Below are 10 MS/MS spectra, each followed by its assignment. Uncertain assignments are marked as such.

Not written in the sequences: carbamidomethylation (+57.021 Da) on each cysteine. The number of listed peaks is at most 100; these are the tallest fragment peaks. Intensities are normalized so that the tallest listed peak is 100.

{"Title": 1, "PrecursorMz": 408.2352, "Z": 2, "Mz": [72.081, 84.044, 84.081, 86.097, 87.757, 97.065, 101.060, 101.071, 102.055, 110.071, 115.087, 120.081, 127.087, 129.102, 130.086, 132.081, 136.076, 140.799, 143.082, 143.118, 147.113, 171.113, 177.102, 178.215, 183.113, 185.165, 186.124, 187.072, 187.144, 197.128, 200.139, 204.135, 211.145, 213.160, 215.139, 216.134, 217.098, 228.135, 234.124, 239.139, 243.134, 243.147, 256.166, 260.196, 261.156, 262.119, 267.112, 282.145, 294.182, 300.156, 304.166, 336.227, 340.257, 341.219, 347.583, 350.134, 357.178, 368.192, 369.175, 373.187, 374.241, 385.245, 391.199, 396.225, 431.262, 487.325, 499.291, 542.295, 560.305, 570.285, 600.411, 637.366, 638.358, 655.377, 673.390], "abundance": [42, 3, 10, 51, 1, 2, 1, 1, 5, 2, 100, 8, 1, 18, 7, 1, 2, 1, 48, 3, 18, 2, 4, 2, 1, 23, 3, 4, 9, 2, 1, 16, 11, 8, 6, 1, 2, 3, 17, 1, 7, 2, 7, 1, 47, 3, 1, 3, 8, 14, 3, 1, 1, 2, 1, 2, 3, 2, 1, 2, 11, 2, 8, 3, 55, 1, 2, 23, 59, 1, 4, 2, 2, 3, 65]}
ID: (+42.01)-VLEGLGGK via the M+1 peak
Confidence: 0.90
Matched peaks:
- 72.08: immonium V
- 84.04: immonium E-H2O
- 84.08: immonium K-NH3
- 86.10: immonium L/I
- 102.06: immonium E
- 129.10: y1-H2O
- 130.09: y1-NH3
- 143.12: int(GL-CO)
- 147.11: y1
- 171.11: int(GL)
- 186.12: y2-H2O
- 187.07: int(EG)
- 204.14: y2
- 215.14: int(LE-CO)
- 216.13: y5++
- 228.14: int(GLG)
- 243.13: int(LE)
- 243.15: y3-H2O
- 261.16: y3
- 282.15: int(LEG-H2O)
- 300.16: int(LEG)
- 357.18: int(EGLG)
- 374.24: y4
- 431.26: y5
- 542.30: y6-H2O
- 560.31: y6
- 655.38: y7-H2O
- 673.39: y7

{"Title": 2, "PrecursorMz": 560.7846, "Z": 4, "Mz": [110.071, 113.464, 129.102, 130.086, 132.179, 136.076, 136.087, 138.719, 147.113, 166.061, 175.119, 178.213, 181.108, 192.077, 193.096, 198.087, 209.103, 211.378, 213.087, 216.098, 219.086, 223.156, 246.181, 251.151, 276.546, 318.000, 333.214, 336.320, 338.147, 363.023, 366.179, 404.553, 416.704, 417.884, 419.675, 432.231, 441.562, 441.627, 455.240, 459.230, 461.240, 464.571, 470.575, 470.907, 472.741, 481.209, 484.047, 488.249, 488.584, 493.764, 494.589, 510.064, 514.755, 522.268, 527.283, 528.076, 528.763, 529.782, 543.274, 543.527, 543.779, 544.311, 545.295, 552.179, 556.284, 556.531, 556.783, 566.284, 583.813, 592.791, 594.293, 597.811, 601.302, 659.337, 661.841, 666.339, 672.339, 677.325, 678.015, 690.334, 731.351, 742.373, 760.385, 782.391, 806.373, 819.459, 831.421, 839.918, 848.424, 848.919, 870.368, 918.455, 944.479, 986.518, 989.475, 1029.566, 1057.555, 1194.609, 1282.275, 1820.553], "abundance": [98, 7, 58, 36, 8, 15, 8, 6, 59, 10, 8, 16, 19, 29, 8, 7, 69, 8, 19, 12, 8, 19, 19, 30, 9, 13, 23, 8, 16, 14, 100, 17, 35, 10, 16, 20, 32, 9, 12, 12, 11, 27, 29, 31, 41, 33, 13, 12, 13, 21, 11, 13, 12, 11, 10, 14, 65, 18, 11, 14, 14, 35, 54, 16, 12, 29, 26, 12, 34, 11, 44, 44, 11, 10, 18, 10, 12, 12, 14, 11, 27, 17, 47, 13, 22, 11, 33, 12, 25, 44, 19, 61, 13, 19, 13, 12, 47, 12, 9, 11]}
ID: AHEAHREIIHQSATNPN(+0.98)SVK
Confidence: 0.50
Other candidates: AHEAHREIIHQSATN(+0.98)PNSVK, probability 0.50
Matched peaks, taking the likeliest candidate:
- 110.07: immonium H
- 129.10: y1-H2O
- 130.09: y1-NH3
- 147.11: y1
- 181.11: a2
- 198.09: int(QS-H2O)
- 209.10: b2
- 213.09: int(PN(+0.98))
- 216.10: int(QS)
- 223.16: int(IH-CO)
- 246.18: y2
- 251.15: int(IH)
- 333.21: y3
- 338.15: b3
- 441.56: b11+++
- 470.58: b12+++
- 470.91: b12+++ 13C
- 472.74: b8++
- 514.76: y10-H2O++
- 527.28: y5-H2O
- 545.30: y5
- 556.28: parent-H2O++++
- 556.53: parent-NH3++++
- 556.78: parent-NH3++++ 13C
- 597.81: b10++
- 659.34: y6
- 661.84: b11++
- 678.02: y18+++
- 742.37: y7-H2O
- 760.39: y7
- 782.39: b14-H2O++
- 831.42: y8
- 848.42: b15++
- 848.92: b15++ 13C
- 918.46: y9
- 944.48: b8
- 1029.57: a9
- 1057.56: b9
- 1194.61: b10

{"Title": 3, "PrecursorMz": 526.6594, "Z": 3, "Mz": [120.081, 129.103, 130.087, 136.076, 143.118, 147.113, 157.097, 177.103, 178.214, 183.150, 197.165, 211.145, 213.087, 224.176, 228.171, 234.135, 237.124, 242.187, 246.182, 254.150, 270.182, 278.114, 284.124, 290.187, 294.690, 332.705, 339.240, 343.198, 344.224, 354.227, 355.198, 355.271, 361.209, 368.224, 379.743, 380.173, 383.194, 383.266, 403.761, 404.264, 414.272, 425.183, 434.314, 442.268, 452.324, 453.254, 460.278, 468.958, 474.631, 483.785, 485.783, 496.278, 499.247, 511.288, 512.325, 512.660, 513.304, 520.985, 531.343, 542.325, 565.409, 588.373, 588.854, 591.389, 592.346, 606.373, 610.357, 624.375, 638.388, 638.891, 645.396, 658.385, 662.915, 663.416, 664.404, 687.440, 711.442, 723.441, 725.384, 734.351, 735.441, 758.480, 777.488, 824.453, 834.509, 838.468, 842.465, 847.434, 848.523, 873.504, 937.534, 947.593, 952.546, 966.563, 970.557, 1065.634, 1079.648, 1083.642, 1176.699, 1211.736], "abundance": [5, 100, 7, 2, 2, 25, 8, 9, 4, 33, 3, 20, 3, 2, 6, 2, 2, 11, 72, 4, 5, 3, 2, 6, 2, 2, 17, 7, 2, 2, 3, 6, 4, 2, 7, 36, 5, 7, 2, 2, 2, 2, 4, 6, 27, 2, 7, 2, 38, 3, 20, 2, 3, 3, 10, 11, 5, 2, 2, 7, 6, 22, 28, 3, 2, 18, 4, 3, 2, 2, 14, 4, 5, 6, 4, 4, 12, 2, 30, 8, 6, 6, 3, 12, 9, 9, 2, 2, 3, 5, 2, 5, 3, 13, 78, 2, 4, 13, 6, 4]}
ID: (+42.01)-LPIKIPDAVKVDVK via the M+1 peak
Confidence: 0.90
Matched peaks:
- 129.10: y1-H2O
- 130.09: y1-NH3
- 147.11: y1
- 228.17: y2-H2O
- 246.18: y2
- 284.12: int(PDA)
- 294.69: y5++
- 339.24: int(PIK)
- 343.20: y3-H2O
- 344.22: y6++
- 355.27: int(IKI)
- 361.21: y3
- 379.74: y7++
- 383.19: int(PDAV)
- 442.27: y4-H2O
- 452.32: int(PIKI)
- 460.28: y4
- 474.63: y13+++
- 485.78: y9++
- 511.29: int(PDAVK)
- 542.33: y10++
- 588.37: y5
- 606.37: y11++
- 610.36: int(PDAVKV)
- 662.92: y12++
- 663.42: y12++ 13C
- 664.40: int(PIKIPD)
- 687.44: y6
- 711.44: y13++
- 758.48: y7
- 873.50: y8
- 952.55: y9-H2O
- 970.56: y9
- 1065.63: y10-H2O
- 1083.64: y10
- 1211.74: y11

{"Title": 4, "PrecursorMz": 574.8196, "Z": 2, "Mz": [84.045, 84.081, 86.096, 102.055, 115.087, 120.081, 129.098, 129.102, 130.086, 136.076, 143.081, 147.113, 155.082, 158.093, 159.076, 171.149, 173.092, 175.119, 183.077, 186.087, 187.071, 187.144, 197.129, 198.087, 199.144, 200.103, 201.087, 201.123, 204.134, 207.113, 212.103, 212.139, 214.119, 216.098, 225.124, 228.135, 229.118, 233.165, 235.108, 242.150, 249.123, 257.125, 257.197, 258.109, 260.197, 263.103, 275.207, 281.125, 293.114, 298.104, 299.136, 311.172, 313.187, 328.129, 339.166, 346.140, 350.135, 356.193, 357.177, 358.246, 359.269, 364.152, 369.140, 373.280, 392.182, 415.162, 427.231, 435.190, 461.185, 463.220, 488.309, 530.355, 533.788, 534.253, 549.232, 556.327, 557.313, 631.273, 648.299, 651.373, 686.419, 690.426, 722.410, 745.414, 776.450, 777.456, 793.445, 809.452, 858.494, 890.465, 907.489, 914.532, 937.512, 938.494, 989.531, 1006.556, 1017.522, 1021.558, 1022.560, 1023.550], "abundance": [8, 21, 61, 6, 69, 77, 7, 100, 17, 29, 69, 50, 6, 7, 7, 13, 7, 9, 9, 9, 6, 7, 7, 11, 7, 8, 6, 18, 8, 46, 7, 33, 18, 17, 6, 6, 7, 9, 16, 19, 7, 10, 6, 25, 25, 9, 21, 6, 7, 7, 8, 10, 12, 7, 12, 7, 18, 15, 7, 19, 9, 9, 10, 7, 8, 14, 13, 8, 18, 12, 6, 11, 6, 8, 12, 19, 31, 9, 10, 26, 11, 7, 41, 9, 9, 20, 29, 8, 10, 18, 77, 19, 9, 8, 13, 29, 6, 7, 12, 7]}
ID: (+42.01)-VVNAAYEVIK via the M+1 peak
Confidence: 0.90
Matched peaks:
- 84.05: immonium E-H2O
- 84.08: immonium K-NH3
- 86.10: immonium L/I
- 102.06: immonium E
- 129.10: y1-H2O
- 130.09: y1-NH3
- 136.08: immonium Y
- 147.11: y1
- 257.13: int(NAA)
- 260.20: y2
- 346.14: int(AYE-H2O)
- 356.19: int(VNAA)
- 359.27: y3
- 364.15: int(AYE)
- 392.18: int(YEV)
- 435.19: int(AAYE)
- 463.22: int(AYEV)
- 488.31: y4
- 651.37: y5
- 722.41: y6
- 793.45: y7
- 890.47: y8-NH3
- 907.49: y8
- 989.53: y9-NH3
- 1006.56: y9

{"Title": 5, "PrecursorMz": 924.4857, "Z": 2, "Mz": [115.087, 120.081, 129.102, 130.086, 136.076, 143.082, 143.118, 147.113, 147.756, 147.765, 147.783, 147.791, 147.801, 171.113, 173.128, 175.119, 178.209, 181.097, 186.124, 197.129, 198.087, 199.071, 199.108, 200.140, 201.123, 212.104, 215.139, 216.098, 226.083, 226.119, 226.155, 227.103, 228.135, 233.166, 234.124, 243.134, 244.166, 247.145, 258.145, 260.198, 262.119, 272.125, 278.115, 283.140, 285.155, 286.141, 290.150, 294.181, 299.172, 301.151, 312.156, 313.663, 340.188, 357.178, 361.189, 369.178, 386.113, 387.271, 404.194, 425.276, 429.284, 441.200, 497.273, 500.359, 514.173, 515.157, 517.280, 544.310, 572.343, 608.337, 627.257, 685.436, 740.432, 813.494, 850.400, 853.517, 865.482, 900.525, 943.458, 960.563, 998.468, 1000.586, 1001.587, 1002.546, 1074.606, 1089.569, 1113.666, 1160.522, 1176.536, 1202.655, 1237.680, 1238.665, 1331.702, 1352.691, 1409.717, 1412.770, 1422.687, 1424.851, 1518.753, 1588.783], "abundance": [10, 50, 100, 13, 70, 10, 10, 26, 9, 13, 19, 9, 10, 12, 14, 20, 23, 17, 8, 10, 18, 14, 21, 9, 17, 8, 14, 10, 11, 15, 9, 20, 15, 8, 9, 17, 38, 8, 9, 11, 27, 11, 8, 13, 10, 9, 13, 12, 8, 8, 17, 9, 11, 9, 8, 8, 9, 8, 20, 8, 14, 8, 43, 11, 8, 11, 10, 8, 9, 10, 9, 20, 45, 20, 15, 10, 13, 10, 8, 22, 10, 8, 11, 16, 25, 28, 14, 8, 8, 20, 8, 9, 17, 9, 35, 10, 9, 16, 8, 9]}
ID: (+42.01)-VFN(+0.98)IEISHGSIYNAIK
Confidence: 0.98
Matched peaks:
- 120.08: immonium F
- 129.10: y1-H2O
- 130.09: y1-NH3
- 136.08: immonium Y
- 147.11: y1
- 258.15: int(GSI)
- 260.20: y2
- 299.17: int(NAI)
- 517.28: b4
- 608.34: y5
- 865.48: y8
- 1002.55: y9
- 1089.57: y10
- 1202.66: y11
- 1331.70: y12
- 1588.78: b14

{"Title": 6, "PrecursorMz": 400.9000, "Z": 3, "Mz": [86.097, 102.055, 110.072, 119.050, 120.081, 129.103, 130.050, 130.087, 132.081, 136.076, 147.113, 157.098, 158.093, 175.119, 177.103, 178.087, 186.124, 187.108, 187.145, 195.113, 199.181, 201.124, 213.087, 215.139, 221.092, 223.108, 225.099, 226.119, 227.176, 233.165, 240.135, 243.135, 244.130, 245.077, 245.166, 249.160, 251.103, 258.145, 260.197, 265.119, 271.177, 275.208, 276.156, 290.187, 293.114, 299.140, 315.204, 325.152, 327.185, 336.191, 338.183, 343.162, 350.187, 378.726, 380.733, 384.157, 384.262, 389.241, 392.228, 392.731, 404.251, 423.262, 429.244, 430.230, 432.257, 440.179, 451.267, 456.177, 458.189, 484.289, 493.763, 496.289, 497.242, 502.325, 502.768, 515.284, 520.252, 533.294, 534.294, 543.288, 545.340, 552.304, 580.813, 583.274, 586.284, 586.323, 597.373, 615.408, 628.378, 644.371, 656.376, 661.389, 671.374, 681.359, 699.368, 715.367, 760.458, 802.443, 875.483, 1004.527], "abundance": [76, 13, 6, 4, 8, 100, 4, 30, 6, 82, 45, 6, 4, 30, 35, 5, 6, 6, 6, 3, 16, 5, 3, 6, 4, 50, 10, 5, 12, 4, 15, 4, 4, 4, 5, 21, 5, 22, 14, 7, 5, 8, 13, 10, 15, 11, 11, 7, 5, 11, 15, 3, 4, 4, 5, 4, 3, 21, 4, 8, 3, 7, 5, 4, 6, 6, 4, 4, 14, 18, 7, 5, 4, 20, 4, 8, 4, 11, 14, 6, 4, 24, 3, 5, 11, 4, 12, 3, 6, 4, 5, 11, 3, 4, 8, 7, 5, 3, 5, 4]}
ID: IN(+0.98)NKN(+0.98)IEILK
Confidence: 0.65
Other candidates: INN(+0.98)KN(+0.98)IEILK, probability 0.25; IN(+0.98)N(+0.98)KNIEILK, probability 0.10
Matched peaks, taking the likeliest candidate:
- 86.10: immonium L/I
- 102.06: immonium E
- 129.10: y1-H2O
- 130.09: y1-NH3
- 147.11: y1
- 187.15: y3++
- 201.12: a2
- 260.20: y2
- 325.15: b3-H2O
- 343.16: b3
- 350.19: b6++
- 502.33: y4
- 586.28: b5
- 615.41: y5
- 671.37: a6
- 681.36: b6-H2O
- 699.37: b6

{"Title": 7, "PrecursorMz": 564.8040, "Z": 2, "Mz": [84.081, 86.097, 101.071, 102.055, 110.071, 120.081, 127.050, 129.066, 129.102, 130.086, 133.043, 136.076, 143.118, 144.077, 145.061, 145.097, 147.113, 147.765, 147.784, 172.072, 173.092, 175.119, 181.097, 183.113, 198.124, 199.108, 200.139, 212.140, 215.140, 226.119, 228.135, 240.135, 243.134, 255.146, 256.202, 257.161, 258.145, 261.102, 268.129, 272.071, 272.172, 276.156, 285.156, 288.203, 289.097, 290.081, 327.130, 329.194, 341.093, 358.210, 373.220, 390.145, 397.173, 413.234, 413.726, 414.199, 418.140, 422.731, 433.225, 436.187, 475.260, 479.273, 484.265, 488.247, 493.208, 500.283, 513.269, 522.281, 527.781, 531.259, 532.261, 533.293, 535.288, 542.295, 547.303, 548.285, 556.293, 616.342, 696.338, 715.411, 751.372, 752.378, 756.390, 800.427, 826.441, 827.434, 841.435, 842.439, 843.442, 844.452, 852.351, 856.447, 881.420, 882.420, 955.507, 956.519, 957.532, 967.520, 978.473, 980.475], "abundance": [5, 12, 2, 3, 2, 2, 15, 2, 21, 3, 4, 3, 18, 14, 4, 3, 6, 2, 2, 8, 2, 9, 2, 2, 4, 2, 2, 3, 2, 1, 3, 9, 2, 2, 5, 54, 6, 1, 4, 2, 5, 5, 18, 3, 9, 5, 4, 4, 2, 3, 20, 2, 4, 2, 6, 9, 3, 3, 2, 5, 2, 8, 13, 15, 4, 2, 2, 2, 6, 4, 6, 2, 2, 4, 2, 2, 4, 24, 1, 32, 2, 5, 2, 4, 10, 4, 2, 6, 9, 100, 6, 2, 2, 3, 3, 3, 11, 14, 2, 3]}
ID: no peptide assigned

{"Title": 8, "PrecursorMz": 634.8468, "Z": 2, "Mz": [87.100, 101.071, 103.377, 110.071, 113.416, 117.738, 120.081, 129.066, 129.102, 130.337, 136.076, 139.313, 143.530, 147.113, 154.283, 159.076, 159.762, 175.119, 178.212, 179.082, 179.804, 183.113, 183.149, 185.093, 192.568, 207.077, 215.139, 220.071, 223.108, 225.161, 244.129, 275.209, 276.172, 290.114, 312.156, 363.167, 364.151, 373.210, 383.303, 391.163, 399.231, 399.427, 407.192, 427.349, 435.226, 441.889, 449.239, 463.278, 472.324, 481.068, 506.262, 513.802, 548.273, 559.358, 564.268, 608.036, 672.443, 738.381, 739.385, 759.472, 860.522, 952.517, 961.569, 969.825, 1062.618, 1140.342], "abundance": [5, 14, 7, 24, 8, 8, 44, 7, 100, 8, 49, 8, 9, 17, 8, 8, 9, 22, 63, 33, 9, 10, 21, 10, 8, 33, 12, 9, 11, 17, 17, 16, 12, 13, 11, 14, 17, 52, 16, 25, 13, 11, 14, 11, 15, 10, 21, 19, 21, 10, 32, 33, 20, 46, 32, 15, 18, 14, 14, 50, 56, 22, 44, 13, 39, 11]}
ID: (+42.01)-YTTTSLSALLR via the M+1 peak
Confidence: 0.90
Matched peaks:
- 136.08: immonium Y
- 175.12: y1
- 472.32: y4
- 559.36: y5
- 672.44: y6
- 759.47: y7
- 860.52: y8
- 961.57: y9
- 1062.62: y10

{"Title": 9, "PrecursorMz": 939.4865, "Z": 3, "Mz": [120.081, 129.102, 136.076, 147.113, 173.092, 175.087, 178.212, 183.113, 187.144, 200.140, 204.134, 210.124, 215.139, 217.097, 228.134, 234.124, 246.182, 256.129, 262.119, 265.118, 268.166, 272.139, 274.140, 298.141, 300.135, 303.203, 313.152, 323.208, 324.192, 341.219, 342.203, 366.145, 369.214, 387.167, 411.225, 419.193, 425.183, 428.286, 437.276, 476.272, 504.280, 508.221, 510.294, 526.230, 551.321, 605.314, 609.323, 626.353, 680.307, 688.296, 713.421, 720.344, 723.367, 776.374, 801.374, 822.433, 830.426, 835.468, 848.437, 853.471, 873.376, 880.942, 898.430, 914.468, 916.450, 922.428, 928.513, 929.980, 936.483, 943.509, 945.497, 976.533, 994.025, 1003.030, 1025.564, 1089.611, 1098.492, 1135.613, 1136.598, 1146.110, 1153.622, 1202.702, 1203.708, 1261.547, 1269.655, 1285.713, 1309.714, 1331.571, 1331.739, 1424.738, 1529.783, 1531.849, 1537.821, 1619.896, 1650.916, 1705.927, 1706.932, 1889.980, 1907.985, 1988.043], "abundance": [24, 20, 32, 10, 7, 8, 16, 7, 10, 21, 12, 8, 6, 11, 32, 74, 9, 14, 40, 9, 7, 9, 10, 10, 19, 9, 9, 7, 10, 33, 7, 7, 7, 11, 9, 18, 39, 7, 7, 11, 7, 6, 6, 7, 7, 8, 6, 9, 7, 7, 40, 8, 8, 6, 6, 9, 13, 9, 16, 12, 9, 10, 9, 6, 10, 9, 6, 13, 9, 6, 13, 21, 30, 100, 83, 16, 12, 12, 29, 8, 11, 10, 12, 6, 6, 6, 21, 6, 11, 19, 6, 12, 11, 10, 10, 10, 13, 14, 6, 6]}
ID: NFYTATIPW(+15.99)SSSLELIKKDETEVK via the M+1 peak
Confidence: 0.99
Matched peaks:
- 120.08: immonium F
- 129.10: y1-H2O
- 136.08: immonium Y
- 147.11: y1
- 173.09: int(TA)
- 187.14: int(TI-CO)
- 215.14: int(TI)
- 234.12: a2
- 246.18: y2
- 256.13: int(TAT-H2O)
- 262.12: b2
- 265.12: int(YT)
- 272.14: int(PW(+15.99)-CO)
- 274.14: int(TAT)
- 300.14: int(PW(+15.99))
- 387.17: int(PW(+15.99)S)
- 425.18: b3
- 476.27: y4
- 508.22: b4-H2O
- 526.23: b4
- 605.31: y5
- 680.31: b6-H2O
- 720.34: y6
- 830.43: y7-H2O
- 848.44: y7
- 853.47: y15++
- 945.50: y16-H2O++
- 976.53: y8
- 994.03: y17-H2O++
- 1003.03: y17++
- 1089.61: y9
- 1202.70: y10
- 1203.71: y10 13C
- 1331.74: y11
- 1531.85: y13
- 1705.93: y15
- 1706.93: y15 13C
- 1889.98: y16-H2O
- 1907.99: y16

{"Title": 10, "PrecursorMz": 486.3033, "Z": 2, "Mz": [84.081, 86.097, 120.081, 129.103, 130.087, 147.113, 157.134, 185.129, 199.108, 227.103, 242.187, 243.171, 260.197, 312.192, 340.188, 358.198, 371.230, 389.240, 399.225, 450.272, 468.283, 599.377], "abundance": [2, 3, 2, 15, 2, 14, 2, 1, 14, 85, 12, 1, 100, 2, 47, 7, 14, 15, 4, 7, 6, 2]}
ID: (+42.01)-SPIKELIK via the M+2 peak
Confidence: 0.85
Other candidates: other, probability 0.15
Matched peaks:
- 84.08: immonium K-NH3
- 86.10: immonium L/I
- 129.10: y1-H2O
- 130.09: y1-NH3
- 147.11: y1
- 199.11: a2
- 227.10: b2
- 242.19: y2-H2O
- 243.17: y2-NH3
- 260.20: y2
- 312.19: a3
- 340.19: b3
- 371.23: int(IKE)
- 450.27: b4-H2O
- 468.28: b4

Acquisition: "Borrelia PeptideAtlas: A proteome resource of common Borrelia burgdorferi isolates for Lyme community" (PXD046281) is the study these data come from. Species: Borreliella burgdorferi.